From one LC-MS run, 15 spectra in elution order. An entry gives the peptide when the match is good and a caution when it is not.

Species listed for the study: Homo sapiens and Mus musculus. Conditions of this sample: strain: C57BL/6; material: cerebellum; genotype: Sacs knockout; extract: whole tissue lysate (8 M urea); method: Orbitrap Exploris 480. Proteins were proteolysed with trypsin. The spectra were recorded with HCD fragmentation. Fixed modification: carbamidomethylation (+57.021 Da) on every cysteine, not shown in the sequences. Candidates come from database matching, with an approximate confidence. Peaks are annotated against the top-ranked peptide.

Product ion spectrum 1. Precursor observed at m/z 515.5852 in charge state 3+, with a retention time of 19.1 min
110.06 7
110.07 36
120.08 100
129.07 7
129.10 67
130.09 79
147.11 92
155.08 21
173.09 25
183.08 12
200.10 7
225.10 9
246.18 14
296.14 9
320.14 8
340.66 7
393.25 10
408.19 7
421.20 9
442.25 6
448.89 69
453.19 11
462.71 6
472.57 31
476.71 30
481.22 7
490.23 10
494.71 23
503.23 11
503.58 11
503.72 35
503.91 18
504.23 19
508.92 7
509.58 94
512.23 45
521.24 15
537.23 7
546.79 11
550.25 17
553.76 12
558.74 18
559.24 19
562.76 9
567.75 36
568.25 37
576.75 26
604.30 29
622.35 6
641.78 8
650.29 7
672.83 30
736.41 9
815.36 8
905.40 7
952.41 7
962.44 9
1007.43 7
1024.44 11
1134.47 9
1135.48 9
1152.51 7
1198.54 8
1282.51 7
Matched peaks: imm. H 110.07; imm. F 120.08; y1-H2O 129.10; y1-NH3 130.09; y1 147.11; a2 173.09; b2-H2O 183.08; y2 246.18; b5-H2O^2 296.14; b3-H2O 320.14; b6^2 340.66; y3 393.25; y11^3 448.89; b8-H2O^2 453.19; y12^3 472.57; b9-H2O^2 503.72; parent-H2O^3 509.58; y9^2 546.79; b10-H2O^2 567.75; b10-NH3^2 568.25; b10^2 576.75; y10^2 604.30; y5 622.35; b11-NH3^2 641.78; b11^2 650.29; y11^2 672.83; y6 736.41; b8-H2O 905.40; b9-NH3 1007.43; b9 1024.44; b10-H2O 1134.47; b10-NH3 1135.48; b10 1152.51
Suggested sequence: EAHDRAENTQFVK, 0.99
Precursor error: -2.7 ppm | Share of listed intensity explained: 71% | Bond coverage: 11 of 12 | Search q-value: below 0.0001 | Order taken from the database: R5-A6

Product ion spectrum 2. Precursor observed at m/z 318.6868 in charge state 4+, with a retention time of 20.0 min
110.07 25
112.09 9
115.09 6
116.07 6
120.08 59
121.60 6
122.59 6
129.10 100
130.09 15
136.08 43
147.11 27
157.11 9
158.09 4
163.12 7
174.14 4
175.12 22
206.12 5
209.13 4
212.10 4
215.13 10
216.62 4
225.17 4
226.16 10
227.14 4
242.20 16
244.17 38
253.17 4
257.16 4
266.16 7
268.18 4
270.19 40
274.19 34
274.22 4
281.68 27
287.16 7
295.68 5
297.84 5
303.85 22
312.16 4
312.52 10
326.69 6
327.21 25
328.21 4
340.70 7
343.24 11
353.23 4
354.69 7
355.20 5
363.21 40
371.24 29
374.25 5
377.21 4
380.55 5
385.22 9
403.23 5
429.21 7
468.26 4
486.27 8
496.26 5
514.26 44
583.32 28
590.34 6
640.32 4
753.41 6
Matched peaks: imm. H 110.07; imm. F 120.08; y2^2 122.59; y1-H2O 129.10; y1-NH3 130.09; imm. Y 136.08; y1 147.11; y2-H2O 226.16; y2-NH3 227.14; y2 244.17; b2 266.16; b5-NH3^2 287.16; b5^2 295.68; y7^3 303.85; b3 363.21; b6^2 377.21; b5 590.34; b6 753.41
Suggested sequence: HKPNIYFKPK, 0.99
Precursor error: -0.4 ppm | Share of listed intensity explained: 47% | Bond coverage: 6 of 9 | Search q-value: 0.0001 | Order taken from the database: H1-K2, N4-I5, F7-K8

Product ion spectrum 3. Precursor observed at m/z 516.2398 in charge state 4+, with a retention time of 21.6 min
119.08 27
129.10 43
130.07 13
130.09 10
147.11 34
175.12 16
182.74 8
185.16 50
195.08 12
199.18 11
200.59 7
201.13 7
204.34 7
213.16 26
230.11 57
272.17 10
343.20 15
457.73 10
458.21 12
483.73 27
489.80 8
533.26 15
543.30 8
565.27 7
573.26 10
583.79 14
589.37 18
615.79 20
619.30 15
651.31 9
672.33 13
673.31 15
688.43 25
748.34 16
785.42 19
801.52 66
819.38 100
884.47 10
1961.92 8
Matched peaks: y3^3 130.09; y1 175.12; y7^2 458.21; y9-CH4SO^2 533.26; b4 543.30; y9^2 565.27; y10-CH4SO^2 583.79; y10^2 615.79; y5 672.33; y11^2 673.31
Suggested sequence: KVEWSSDTVDNEHM[+15.9949]GRR, 0.90
Precursor error: -1.6 ppm | Share of listed intensity explained: 16% | Bond coverage: 8 of 16 | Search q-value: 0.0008 | Order taken from the database: K1-W4, V9-D10, N11-E12, H13-M14, G15-R16

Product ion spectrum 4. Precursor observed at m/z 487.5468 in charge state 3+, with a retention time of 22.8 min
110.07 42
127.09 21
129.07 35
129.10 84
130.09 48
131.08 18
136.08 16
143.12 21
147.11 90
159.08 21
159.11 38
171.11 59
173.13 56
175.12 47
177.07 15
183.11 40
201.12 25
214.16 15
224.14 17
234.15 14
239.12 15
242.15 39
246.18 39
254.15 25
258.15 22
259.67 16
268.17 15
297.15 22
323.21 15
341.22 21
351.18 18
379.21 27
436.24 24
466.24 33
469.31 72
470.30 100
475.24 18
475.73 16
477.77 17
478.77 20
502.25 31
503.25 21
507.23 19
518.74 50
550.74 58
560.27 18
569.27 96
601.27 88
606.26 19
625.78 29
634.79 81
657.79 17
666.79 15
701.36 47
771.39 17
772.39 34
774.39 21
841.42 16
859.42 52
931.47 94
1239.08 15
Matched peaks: b2 129.07; y1 175.12; y3 379.21; y8^2 507.23; y9-CH4SO^2 518.74; y9^2 550.74; y10-CH4SO^2 569.27; y10^2 601.27; y11-CH4SO^2 634.79; y11-H2O^2 657.79; y11^2 666.79
Suggested sequence: GAMTSSM[+15.9949]ERDFGR, 0.90
Precursor error: +0.1 ppm | Share of listed intensity explained: 25% | Bond coverage: 6 of 12 | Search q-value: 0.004 | Order taken from the database: G1-A2, S6-D10, F11-G12

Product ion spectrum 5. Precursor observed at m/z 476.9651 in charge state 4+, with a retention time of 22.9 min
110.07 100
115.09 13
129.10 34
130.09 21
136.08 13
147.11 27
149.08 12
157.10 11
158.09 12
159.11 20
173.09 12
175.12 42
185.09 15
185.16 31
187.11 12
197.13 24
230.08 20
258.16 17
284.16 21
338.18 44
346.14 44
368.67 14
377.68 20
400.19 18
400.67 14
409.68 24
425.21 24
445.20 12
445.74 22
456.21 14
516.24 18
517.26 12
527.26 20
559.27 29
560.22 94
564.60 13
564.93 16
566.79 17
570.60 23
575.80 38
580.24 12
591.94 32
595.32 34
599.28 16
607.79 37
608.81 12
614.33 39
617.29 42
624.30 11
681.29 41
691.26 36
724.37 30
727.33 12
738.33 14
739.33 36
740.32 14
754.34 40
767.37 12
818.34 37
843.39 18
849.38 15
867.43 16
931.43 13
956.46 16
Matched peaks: imm. H 110.07; y1-NH3 158.09; y1 175.12; y2-CH4SO 258.16; int(PSV) 284.16; b5^2 346.14; y6-CH4SO^2 377.68; int(RQD) 400.19; y6-H2O^2 400.67; y6^2 409.68; y4-CH4SO 516.24; y9^2 559.27; int(CRQD) 560.22; y10-CH4SO^2 575.80; y4 580.24; y14^3 591.94; y10-NH3^2 599.28; y10^2 607.79; y5-CH4SO 617.29; y5 681.29; b5 691.26; y6-CH4SO 754.34; y6 818.34; y7-CH4SO 867.43; y7 931.43
Suggested sequence: MCRQDPSVLHTEEM[+15.9949]R, 0.99
Precursor error: -1.4 ppm | Share of listed intensity explained: 52% | Bond coverage: 8 of 14 | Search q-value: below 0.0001 | Order taken from the database: C2-D5, S7-V8, E12-M14

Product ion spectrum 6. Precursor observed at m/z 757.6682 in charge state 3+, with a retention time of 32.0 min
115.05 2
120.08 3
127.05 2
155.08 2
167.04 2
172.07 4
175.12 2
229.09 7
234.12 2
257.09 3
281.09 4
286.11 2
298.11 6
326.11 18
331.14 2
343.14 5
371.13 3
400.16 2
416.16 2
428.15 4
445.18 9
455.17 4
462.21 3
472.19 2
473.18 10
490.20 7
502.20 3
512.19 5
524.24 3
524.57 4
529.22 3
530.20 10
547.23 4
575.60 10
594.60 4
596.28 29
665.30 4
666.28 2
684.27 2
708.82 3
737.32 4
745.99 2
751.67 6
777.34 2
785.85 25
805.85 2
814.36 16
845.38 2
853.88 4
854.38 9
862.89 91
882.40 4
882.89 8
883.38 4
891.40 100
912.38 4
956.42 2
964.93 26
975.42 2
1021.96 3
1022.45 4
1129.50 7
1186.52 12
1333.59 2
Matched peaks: b2 115.05; imm. F 120.08; int(GP) 155.08; b3 172.07; y1 175.12; b4 229.09; int(GGGN) 286.11; b5-NH3 326.11; b5 343.14; a6 462.21; b6-H2O 472.19; b6-NH3 473.18; b6 490.20; b7-H2O 529.22; b7-NH3 530.20; b7 547.23; y6 596.28; y13^2 665.30; b9-NH3 684.27; b16^2 708.82; parent-H2O^3 751.67; y16-NH3^2 777.34; y16^2 785.85; y17-NH3^2 805.85; y17^2 814.36; y18-H2O^2 853.88; y18-NH3^2 854.38; y18^2 862.89; y19-H2O^2 882.40; y19-NH3^2 882.89; y19^2 891.40; y10 912.38; y20-NH3^2 956.42; y20^2 964.93; y21^2 1021.96
Suggested sequence: GGGGNFGPGPGSNFRGGSDGYGSGR, 0.99
Precursor error: -0.9 ppm | Share of listed intensity explained: 79% | Bond coverage: 13 of 24 | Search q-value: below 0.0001 | Order taken from the database: P10-S12, N13-R15, G17-D19, G20-G24

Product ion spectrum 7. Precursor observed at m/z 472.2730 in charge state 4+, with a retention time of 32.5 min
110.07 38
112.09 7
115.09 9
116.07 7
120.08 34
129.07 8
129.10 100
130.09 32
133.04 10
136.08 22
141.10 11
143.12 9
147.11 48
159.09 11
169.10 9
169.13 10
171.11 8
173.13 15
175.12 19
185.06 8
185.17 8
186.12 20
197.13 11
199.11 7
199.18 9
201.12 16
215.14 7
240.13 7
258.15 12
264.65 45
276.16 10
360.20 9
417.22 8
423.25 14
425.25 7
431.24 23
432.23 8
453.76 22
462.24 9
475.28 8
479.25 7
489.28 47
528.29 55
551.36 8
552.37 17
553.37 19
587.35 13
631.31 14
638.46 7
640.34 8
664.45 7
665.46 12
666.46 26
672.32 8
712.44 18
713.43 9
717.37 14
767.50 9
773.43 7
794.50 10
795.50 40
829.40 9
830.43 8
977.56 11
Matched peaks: imm. H 110.07; imm. R-NH3 112.09; y1 175.12; b3^2 186.12; b2-H2O 197.13; b2 215.14; int(PAA) 240.13; y5^2 264.65; y3 360.20; b7^2 425.25; y4 431.24; b8^2 453.76; b9^2 489.28; y5 528.29; b11^2 587.35; b6 712.44; b9 977.56
Suggested sequence: TLRDLIHGAPVGKPAANR, 0.99
Precursor error: -0.9 ppm | Share of listed intensity explained: 34% | Bond coverage: 11 of 17 | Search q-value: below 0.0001 | Order taken from the database: T1-L2, D4-I6, P10-V11, G12-K13, A16-N17

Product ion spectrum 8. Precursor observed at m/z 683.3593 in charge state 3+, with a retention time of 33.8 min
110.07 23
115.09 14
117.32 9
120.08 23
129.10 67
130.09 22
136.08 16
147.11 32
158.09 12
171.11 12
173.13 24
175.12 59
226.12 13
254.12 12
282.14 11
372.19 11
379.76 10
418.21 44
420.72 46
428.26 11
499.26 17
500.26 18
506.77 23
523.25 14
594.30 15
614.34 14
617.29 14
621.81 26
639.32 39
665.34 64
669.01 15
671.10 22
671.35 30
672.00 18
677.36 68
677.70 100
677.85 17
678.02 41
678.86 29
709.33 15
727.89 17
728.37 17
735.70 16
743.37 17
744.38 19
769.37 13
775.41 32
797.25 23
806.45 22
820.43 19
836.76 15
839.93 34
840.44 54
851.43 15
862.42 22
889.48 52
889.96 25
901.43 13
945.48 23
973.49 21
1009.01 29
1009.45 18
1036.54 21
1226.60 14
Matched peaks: imm. F 120.08; y1-NH3 158.09; y1 175.12; b2-NH3 254.12; b4 499.26; b9^2 506.77; y5 594.30; b11^2 621.81; b6-H2O 639.32; b12^2 671.35; parent-H2O^3 677.36; b13^2 727.89; b7 728.37; y14^2 775.41; y7 806.45; b15^2 820.43; y15^2 839.93; y15^2 iso1 840.44; y16^2 889.48; y9 1036.54
Suggested sequence: NRVESAAQRTEVLQGFSR, 0.99
Precursor error: +0.1 ppm | Share of listed intensity explained: 36% | Bond coverage: 10 of 17 | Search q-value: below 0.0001 | Order taken from the database: N1-R2, S5-A7, Q8-R9, T10-E11, Q14-G15, F16-S17

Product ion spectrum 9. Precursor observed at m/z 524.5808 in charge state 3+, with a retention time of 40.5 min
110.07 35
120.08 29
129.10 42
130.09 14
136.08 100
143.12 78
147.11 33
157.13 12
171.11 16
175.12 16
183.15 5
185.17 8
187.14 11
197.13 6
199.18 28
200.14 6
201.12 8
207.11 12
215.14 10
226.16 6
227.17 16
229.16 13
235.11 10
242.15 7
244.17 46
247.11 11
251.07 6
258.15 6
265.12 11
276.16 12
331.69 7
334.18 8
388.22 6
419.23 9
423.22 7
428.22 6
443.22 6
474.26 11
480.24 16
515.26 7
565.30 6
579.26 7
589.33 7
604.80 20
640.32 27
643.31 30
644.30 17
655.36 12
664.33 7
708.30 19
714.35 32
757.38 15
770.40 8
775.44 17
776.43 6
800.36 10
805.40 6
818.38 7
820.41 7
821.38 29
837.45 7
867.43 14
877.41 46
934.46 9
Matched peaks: imm. Y 136.08; y1 175.12; a2 265.12; y5^2 331.69; y8^2 474.26; y10^2 604.80; y11^2 640.32
Suggested sequence: EYACTAVDMISRR, 0.90
Precursor error: -1.7 ppm | Share of listed intensity explained: 18% | Bond coverage: 5 of 12 | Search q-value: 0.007 | Order taken from the database: E1-Y2, C4-T5, A6-D8, M9-R12

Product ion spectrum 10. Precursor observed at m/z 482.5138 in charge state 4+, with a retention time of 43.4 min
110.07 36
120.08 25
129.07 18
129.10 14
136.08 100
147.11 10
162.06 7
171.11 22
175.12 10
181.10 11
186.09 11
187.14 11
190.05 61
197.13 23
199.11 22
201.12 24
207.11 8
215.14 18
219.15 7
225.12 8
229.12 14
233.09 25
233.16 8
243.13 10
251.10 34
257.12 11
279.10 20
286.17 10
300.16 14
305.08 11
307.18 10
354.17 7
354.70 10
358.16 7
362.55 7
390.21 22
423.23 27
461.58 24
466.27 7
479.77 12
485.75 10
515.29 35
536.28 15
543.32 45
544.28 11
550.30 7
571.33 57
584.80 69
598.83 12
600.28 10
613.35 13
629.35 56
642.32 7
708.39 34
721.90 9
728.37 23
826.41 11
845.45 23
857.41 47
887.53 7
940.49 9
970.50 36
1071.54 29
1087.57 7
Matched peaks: y1-H2O 129.10; y1 147.11; a2 215.14; b2-H2O 225.12; b2 243.13; b3-H2O 354.17; y9^3 362.55; y9^2 543.32; y10-H2O^2 598.83; b5 600.28; b11^2 642.32; y12^2 721.90; y7 887.53
Suggested sequence: EIEIDIEPTDKVERIK, 0.90
Precursor error: -2.5 ppm | Share of listed intensity explained: 12% | Bond coverage: 7 of 15 | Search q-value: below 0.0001 | Order taken from the database: E1-I2, E3-I4, I6-E7, P8-T9, D10-K11, V12-I15
Another precursor seems to contribute: YDPTIEDFYRK/3 at m/z 482.90, with b2 279.10; y3 466.27; y4 613.35; y5 728.37; y6 857.41; y7 970.50; y8 1071.54

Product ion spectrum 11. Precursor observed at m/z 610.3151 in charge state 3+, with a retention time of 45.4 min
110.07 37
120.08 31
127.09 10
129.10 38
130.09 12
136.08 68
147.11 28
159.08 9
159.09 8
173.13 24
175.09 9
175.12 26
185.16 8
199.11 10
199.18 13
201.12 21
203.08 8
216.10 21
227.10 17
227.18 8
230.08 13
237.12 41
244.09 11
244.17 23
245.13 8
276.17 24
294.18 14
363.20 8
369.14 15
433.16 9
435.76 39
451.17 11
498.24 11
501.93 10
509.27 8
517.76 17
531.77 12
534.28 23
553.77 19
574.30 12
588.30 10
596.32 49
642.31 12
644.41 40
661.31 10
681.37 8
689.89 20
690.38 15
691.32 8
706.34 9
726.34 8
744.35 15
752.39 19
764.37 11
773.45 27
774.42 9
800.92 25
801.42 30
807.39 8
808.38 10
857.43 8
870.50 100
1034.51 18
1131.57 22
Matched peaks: a2 175.09; y1 175.12; b2 203.08; int(PPV) 294.18; b4-H2O 433.16; y8^2 435.76; b4 451.17; y14^3 509.27; y6 644.41; y13-NH3^2 681.37; y13^2 689.89; y7 773.45; y8 870.50
Suggested sequence: AMTM[+15.9949]PPVSQPEGSIVLR, 0.85
Precursor error: +0.6 ppm | Share of listed intensity explained: 26% | Bond coverage: 7 of 16 | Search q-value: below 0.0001 | Order taken from the database: A1-M2, P5-Q9, G12-L16

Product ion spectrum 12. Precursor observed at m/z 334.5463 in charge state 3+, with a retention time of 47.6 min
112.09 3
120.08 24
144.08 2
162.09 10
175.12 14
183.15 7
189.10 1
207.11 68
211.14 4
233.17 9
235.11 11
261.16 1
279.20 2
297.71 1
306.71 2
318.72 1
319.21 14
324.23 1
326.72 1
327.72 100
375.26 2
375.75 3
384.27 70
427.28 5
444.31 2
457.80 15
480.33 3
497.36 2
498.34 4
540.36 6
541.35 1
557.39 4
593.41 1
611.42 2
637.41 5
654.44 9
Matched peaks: imm. R-NH3 112.09; imm. F 120.08; y1 175.12; int(LP-CO) 183.15; a2 207.11; int(LP) 211.14; int(FL-CO) 233.17; b2 235.11; int(FL) 261.16; y4^2 279.20; y5-NH3^2 319.21; int(LPL) 324.23; y5^2 327.72; y6-NH3^2 375.75; y6^2 384.27; y3-NH3 427.28; y3 444.31; y7^2 457.80; int(PLLR) 480.33; y4-NH3 540.36; y4 557.39; y5-NH3 637.41; y5 654.44
Suggested sequence: SFLPLLRR, 0.70; or SFLPLIRR, 0.30
Leucine and isoleucine cannot be told apart here.

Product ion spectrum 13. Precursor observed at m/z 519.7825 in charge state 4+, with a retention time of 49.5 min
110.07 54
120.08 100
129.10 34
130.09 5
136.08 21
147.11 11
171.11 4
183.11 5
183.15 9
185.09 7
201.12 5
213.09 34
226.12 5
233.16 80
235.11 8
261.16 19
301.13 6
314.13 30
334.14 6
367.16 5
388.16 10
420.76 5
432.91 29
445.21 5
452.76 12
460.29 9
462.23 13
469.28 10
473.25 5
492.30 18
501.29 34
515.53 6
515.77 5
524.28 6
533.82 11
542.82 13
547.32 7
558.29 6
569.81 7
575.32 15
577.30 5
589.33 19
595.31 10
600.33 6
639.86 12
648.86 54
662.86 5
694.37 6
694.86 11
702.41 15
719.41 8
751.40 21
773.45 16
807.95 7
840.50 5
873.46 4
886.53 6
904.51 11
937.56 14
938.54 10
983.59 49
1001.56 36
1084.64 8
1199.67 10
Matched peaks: imm. H 110.07; imm. F 120.08; y1-H2O 129.10; y1-NH3 130.09; imm. Y 136.08; y1 147.11; b2-NH3 183.11; int(ADF) 334.14; int(SYH) 388.16; y7-CH4SO^2 420.76; b4-NH3 445.21; y7^2 452.76; b4 462.23; y8-CH4SO^2 469.28; y8^2 501.29; parent-NH3^4 515.53; parent-NH3^4 iso1 515.77; a5 547.32; b5-NH3 558.29; y9^2 569.81; b5 575.32; y11-CH4SO^2 662.86; y5 694.37; y11^2 694.86; y12-CH4SO^2 719.41; y12^2 751.40; y13^2 807.95; y7 904.51; y8-CH4SO 937.56; y8 1001.56
Suggested sequence: KADFILSYHPPIFRPM[+15.9949]K, 0.99
Precursor error: -0.8 ppm | Share of listed intensity explained: 48% | Bond coverage: 8 of 16 | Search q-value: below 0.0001 | Order taken from the database: K1-F4, S7-Y8, P11-I12, F13-M16
Another precursor seems to contribute: LFPDTPLALEANKK/3 at m/z 519.63, with b2 261.16; y4 460.29; y5 589.33; y6 702.41; y7 773.45; y9 983.59; y10 1084.64; y11 1199.67

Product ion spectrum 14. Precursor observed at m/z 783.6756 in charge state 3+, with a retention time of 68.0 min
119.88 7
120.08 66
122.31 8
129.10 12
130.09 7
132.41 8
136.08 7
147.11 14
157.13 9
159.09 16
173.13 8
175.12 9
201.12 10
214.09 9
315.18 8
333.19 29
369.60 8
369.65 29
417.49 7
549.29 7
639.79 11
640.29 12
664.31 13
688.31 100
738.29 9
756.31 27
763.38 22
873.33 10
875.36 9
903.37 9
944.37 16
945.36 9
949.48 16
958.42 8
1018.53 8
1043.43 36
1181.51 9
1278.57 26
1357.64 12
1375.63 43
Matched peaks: imm. F 120.08; y1-H2O 129.10; y1-NH3 130.09; y1 147.11; imm. W 159.09; y2-H2O 315.18; y2 333.19; y11^2 639.79; y11^2 iso1 640.29; y12^2 688.31; b6-H2O 738.29; b6 756.31; y6 763.38; b7 903.37; y10 1181.51; y11 1278.57; y12 1375.63
Suggested sequence: FM[+15.9949]VQSM[+15.9949]FAPPDTSDMEAVWK, 0.90
Precursor error: -4.8 ppm | Share of listed intensity explained: 62% | Bond coverage: 8 of 19 | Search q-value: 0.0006 | Order taken from the database: F1-M6, D11-D14, M15-V18

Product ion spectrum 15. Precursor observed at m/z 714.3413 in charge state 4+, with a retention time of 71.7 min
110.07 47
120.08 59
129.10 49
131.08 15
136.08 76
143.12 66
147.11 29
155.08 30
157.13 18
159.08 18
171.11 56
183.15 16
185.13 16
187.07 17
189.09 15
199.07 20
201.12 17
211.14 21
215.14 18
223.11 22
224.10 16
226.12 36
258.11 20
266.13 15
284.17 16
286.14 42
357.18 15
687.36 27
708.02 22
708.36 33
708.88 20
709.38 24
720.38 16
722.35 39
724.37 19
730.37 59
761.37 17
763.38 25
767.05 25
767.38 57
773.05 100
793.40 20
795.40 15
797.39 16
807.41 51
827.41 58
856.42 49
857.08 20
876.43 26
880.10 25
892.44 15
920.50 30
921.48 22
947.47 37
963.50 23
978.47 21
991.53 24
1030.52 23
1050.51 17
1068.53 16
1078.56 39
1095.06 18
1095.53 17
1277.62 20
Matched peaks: imm. Y 136.08; a2 189.09; b2-H2O 199.07; y18^3 687.36; y19^3 730.37; y6 763.38; y20^3 773.05; y21^3 827.41; y22^3 856.42; y23^3 880.10; y8 963.50; y18^2 1030.52; y19^2 1095.06; y11 1277.62
Suggested sequence: ESASYQEALARLEEEGQSLKEEMAR, 0.90
Precursor error: -3.1 ppm | Share of listed intensity explained: 29% | Bond coverage: 9 of 24 | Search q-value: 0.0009 | Order taken from the database: E1-S2, A8-E14, E15-Q17, S18-L19, K20-R25